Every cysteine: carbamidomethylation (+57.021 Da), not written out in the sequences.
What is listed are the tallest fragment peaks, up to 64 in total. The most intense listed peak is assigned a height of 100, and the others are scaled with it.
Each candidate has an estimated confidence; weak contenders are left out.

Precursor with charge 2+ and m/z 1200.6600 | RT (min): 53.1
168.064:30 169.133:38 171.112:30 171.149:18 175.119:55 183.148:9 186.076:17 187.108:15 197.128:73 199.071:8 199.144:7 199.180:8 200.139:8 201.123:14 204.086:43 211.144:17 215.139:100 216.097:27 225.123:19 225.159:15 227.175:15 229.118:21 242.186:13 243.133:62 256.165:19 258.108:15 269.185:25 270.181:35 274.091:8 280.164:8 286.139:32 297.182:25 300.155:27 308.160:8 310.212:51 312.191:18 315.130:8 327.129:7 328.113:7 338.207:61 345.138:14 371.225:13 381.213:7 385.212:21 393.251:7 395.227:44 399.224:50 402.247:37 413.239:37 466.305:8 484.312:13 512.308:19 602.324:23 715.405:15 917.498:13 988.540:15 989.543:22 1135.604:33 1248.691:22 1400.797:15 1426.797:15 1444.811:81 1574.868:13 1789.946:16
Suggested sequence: EIIGVVSQEPVLFATTIAENIR picked at isotope +1
Certainty: fairly high, 85%
Modifications: none; Chemical formula: C108H179N27O34; Monoisotopic mass: 2398.3108 Da; Intensity explained: 68%; Backbone bonds with an ion: 12 of 21; Taxon: Homo sapiens; Neutral mass: 2399.305 Da (M+1 peak); Residues whose order the peaks leave open: E1-I2, I3-G4, V6-E9, P10-V11, A18-E19, N20-I21
Assigned peaks:
168.064 30 ?
169.133 38 int. PV-CO
171.112 30 int. IG
171.149 18 int. VV-CO
175.119 55 y1
183.148 9 ?
186.076 17 ?
187.108 15 int. VS
197.128 73 int. PV
199.071 8 ?
199.144 7 int. VV
199.180 8 int. II-CO
200.139 8 ?
201.123 14 ?
204.086 43 ?
211.144 17 ?
215.139 100 a2
216.097 27 int. SQ
225.123 19 b2-H2O
225.159 15 ?
227.175 15 int. II
229.118 21 ?
242.186 13 ?
243.133 62 b2
256.165 19 int. GVV
258.108 15 int. QE
269.185 25 ?
270.181 35 int. IGV
274.091 8 ?
280.164 8 ?
286.139 32 ?
297.182 25 ?
300.155 27 ?
308.160 8 ?
310.212 51 int. PVL
312.191 18 ?
315.130 8 int. AEN
327.129 7 int. SQE-H2O
328.113 7 ?
338.207 61 b3-H2O
345.138 14 int. SQE
371.225 13 ?
381.213 7 ?
385.212 21 ?
393.251 7 ?
395.227 44 b4-H2O
399.224 50 ?
402.247 37 y3
413.239 37 b4
466.305 8 ?
484.312 13 a5
512.308 19 b5
602.324 23 y5
715.405 15 y6
917.498 13 y8
988.540 15 y9
989.543 22 y9 isotope
1135.604 33 y10
1248.691 22 y11
1400.797 15 ?
1426.797 15 y13-H2O
1444.811 81 y13
1574.868 13 ?
1789.946 16 ?

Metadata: Species of origin: Homo sapiens. Protein cleavage by trypsin. Fragmentation was done with HCD.